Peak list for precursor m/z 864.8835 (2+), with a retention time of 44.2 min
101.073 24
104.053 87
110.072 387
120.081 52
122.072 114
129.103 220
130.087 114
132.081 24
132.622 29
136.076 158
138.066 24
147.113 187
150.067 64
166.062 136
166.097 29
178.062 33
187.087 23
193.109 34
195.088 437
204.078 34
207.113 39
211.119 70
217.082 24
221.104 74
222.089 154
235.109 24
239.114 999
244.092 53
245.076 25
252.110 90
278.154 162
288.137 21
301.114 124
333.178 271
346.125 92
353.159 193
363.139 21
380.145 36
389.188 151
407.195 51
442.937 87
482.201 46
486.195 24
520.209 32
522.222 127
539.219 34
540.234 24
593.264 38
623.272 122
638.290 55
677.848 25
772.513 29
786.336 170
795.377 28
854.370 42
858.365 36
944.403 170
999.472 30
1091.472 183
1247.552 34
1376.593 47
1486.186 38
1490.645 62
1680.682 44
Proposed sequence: THNEGVFSAYTDEMK (confident, 99%)
Calculated monoisotopic mass: 1727.7461 Da | Error: +3.7 ppm | Explained intensity: 70% | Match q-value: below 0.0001 | From protein: Formate acetyltransferase (pflB, A0AAE6IX37) | Neutral mass: 1727.752 Da | Order not fixed by the main ion series: T1-H2, S8-A9
Labelled peaks: y1+ 147.113, y2+ 278.154, y3+ 407.195, y4+ 522.222, y5+ 623.272, y6+ 786.336, y8+ 944.403, y9+ 1091.472, y11+ 1247.552, y12+ 1376.593, y13+ 1490.645, b2+ 239.114, b3+ 353.159, b4+ 482.201, b5+ 539.219, b6+ 638.290, y1-H2O+ 129.103, y1-NH3+ 130.087, y3-H2O+ 389.188, b2-H2O+ 221.104, b8-H2O+ 854.370, a2+ 211.119, FS-CO internal 207.113, TD internal 217.082, FS internal 235.109, NE internal 244.092, DE internal 245.076, HN internal 252.110, NEG internal 301.114, TDE internal 346.125, YTD internal 380.145, imm. M 104.053, imm. H 110.072, imm. F 120.081, imm. Y 136.076

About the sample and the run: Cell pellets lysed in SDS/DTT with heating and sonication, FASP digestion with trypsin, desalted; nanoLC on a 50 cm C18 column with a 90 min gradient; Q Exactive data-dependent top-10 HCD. Recorded for this sample: material: cell pellet. Digestion protease: trypsin. The mass spectrometer was Q Exactive.